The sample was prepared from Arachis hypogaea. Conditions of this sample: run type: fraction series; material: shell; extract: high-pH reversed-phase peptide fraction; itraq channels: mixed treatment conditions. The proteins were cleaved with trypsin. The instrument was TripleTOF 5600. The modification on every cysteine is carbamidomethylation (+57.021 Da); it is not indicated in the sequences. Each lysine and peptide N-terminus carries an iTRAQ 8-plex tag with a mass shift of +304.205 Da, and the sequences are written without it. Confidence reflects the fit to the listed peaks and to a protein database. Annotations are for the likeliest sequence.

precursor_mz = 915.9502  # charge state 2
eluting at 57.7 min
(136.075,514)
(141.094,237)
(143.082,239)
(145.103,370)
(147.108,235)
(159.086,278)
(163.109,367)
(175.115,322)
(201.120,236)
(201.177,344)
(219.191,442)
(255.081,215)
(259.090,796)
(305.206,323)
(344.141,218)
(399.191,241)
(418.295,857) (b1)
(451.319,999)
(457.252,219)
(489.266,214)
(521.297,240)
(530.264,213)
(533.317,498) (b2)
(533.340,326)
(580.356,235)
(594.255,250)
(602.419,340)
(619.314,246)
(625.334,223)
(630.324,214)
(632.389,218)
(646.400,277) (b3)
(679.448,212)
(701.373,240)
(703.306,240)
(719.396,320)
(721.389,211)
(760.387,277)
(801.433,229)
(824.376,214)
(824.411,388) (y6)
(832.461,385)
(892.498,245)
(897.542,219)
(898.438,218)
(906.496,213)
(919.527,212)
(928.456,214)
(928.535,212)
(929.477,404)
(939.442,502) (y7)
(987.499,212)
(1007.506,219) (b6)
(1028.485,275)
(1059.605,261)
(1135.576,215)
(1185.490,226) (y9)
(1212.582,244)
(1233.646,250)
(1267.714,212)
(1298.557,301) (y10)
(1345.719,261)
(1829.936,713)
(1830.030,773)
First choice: LDLMDDFLEMER (prob. 45%) or IDLMDDFLEMER (prob. 45%)
These differ only by I and L, which have the same mass.
Measured neutral mass: 1829.886 Da